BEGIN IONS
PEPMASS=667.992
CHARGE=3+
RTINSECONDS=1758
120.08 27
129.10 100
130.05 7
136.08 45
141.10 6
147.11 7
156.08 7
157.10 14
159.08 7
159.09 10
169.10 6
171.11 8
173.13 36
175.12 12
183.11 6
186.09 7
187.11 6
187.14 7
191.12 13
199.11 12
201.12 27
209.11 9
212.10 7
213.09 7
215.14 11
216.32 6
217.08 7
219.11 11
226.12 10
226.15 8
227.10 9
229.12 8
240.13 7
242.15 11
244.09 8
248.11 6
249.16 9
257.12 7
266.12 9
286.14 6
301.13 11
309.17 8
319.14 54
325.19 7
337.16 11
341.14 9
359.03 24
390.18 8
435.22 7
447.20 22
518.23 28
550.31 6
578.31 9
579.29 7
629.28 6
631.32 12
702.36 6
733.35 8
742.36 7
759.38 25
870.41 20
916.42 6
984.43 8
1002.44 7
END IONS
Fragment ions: 319.14 [y2], 390.18 [y3], 447.20 [y4], 518.23 [y5], 631.32 [y6], 702.36 [y7], 759.38 [y8], 157.10 [b2], 629.28 [b6], 1002.44 [b10], 301.13 [y2-H2O], 870.41 [y9-NH3], 984.43 [b10-H2O], 129.10 [a2], 159.08 [int. SA], 173.13 [int. SI-CO], 183.11 [int. SI-H2O], 186.09 [int. QG], 201.12 [int. SI], 242.15 [int. IQ], 244.09 [int. DQ], 257.12 [int. QGA], 266.12 [int. GAH], 337.16 [int. AGAH], 136.08 [immonium Y]
Suggested sequence: GVDNKDQSASIQGAIAGAHY - 0.99
Modifications: none
Calculated monoisotopic mass: 2000.9552 Da
Neutral mass: 2000.954 Da
Termini: one end was not made by the enzyme
Residues whose order the peaks leave open: G1-V2, D3-D6, Q7-S10, I11-Q12, H19-Y20

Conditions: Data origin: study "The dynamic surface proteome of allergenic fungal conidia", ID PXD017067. The sample: organism: Alternaria alternata; material: resting conidia. For digestion, trypsin was used. These spectra were measured on Q Exactive.